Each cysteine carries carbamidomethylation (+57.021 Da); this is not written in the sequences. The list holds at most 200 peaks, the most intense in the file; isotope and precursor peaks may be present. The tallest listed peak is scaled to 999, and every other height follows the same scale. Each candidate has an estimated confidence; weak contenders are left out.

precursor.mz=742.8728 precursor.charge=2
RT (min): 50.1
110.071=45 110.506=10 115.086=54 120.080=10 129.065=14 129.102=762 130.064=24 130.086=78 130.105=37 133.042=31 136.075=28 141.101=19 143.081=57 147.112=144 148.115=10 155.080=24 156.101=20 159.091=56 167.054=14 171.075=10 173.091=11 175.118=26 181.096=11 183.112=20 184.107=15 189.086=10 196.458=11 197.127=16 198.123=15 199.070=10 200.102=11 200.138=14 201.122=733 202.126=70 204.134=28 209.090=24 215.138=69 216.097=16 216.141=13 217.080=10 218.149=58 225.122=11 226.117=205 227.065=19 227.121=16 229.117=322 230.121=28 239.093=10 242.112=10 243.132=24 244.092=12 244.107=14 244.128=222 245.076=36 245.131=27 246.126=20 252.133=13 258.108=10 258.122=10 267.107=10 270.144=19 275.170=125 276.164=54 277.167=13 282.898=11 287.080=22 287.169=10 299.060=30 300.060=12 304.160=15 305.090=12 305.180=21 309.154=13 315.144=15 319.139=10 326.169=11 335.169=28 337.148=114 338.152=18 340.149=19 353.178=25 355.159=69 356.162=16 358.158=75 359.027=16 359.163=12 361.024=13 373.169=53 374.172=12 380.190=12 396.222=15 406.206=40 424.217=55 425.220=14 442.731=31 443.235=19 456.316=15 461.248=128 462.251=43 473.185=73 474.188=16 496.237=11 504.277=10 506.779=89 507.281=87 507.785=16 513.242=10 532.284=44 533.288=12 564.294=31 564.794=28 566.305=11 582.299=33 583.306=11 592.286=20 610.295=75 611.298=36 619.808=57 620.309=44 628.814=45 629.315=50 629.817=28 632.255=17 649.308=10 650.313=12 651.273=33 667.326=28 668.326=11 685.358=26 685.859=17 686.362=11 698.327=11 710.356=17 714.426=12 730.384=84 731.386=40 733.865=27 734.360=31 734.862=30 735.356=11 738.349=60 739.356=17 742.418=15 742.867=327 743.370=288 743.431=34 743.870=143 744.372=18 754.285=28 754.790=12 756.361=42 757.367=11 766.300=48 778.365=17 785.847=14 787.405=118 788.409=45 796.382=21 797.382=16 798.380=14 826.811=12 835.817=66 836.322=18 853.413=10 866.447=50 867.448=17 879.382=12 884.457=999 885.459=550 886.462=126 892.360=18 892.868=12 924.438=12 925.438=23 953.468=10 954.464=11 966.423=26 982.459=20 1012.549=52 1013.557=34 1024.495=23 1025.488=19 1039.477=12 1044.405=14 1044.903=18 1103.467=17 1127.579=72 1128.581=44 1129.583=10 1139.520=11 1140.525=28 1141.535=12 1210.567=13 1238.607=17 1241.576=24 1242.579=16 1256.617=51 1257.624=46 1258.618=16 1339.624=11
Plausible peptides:
- DIEDKPGPTAWGAK, 99%
Elemental formula: C66H101N17O22
Calculated monoisotopic mass: 1483.7307 Da
Precursor mass error: +0.2 ppm
Matched intensity: 76%
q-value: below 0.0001
Observed mass: 1483.731 Da
Order not fixed by the main ion series: P8-T9
Fragment assignments: 147.112 is y1, 218.149 is y2, 275.170 is y3, 461.248 is y4, 532.284 is y5, 730.384 is y7, 787.405 is y8, 884.457 is y9, 442.731 is y9^2, 1012.549 is y10, 506.779 is y10^2, 1127.579 is y11, 564.294 is y11^2, 1256.617 is y12, 628.814 is y12^2, 685.358 is y13^2, 229.117 is b2, 358.158 is b3, 473.185 is b4, 698.327 is b6, 1024.495 is b10, 1210.567 is b11, 129.102 is y1-H2O, 130.086 is y1-NH3, 200.138 is y2-H2O, 443.235 is y4-H2O, 866.447 is y9-H2O, 1238.607 is y12-H2O, 619.808 is y12-H2O^2, 340.149 is b3-H2O, 201.122 is a2, 733.865 is prec-H2O^2, 734.360 is prec-NH3^2, 742.867 is prec^2, 129.065 is int(GA), 155.080 is int(PG), 173.091 is int(TA), 215.138 is int(IE-CO), 217.080 is int(ED-CO), 225.122 is int(IE-H2O), 227.065 is int(ED-H2O), 243.132 is int(IE), 244.107 is int(WG), 244.128 is int(DK), 245.076 is int(ED), 252.133 is int(PGP), 258.122 is int(AW), 270.144 is int(PTA), 315.144 is int(AWG), 353.178 is int(PGPT), 355.159 is int(EDK-H2O), 373.169 is int(EDK), 424.217 is int(PGPTA), 513.242 is int(PTAWG), 610.295 is int(PGPTAW), 159.091 is imm W, 130.105 is y1-H2O iso1, 148.115 is y1 iso1, 202.126 is a2 iso1, 216.141 is int(IE-CO) iso1, 230.121 is b2 iso1, 245.131 is int(DK) iso1, 356.162 is int(EDK-H2O) iso1, 359.163 is b3 iso1, 374.172 is int(EDK) iso1, 425.220 is int(PGPTA) iso1, 462.251 is y4 iso1, 474.188 is b4 iso1, 507.281 is y10^2 iso1, 507.785 is y10^2 iso2, 533.288 is y5 iso1, 564.794 is y11^2 iso1, 611.298 is int(PGPTAW) iso1, 620.309 is y12-H2O^2 iso1, 629.315 is y12^2 iso1, 629.817 is y12^2 iso2, 685.859 is y13^2 iso1, 686.362 is y13^2 iso2, 731.386 is y7 iso1, 734.862 is prec-NH3^2 iso1, 743.370 is prec^2 iso1, 743.870 is prec^2 iso2, 744.372 is prec^2 iso3, 788.409 is y8 iso1, 867.448 is y9-H2O iso1, 885.459 is y9 iso1, 886.462 is y9 iso2, 1013.557 is y10 iso1, 1128.581 is y11 iso1, 1129.583 is y11 iso2, 1257.624 is y12 iso1, 1258.618 is y12 iso2

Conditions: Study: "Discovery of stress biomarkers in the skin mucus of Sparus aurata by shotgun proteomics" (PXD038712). In terms of species, the sample is from Sparus aurata. The sample: material: skin mucus; treatment: hypoxia. The digestion used trypsin. Spectra from Q Exactive.